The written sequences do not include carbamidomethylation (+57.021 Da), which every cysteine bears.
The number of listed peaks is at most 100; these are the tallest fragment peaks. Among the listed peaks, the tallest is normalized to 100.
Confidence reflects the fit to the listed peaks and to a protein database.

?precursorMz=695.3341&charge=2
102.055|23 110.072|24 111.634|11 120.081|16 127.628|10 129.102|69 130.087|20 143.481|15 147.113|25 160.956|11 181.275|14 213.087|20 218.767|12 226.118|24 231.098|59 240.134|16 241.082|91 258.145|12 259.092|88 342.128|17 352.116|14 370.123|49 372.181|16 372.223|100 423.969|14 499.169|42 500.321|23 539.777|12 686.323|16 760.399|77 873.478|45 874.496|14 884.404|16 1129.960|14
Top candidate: EEEELMEKPQK 99%
Modified residues: none
Formula: C58H96N14O23S
Monoisotopic mass: 1388.6493 Da
Error: +3.1 ppm
Explained intensity: 74%
Organism: Homo sapiens
Order taken from the database: M6-E7, P9-Q10
Peak identities: 102.055 [a1] | 129.102 [y1-H2O] | 130.087 [y1-NH3] | 147.113 [y1] | 226.118 [int. PQ] | 231.098 [a2] | 241.082 [b2-H2O] | 258.145 [y2-NH3] | 259.092 [b2] | 370.123 [b3-H2O] | 372.223 [y3] | 499.169 [b4-H2O] | 500.321 [y4] | 686.323 [p-H2O(2+)] | 760.399 [y6] | 873.478 [y7]

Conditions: The sample is from Homo sapiens. Recorded for this sample: material: formalin-fixed paraffin-embedded tumor tissue; clinical group: diffuse large B-cell lymphoma; mixed: patient tumor and super-SILAC cell line standard; extract: tryptic peptides, strong anion exchange fractionation. Peptides were generated by digestion with trypsin. The technique used to fragment the peptides was HCD.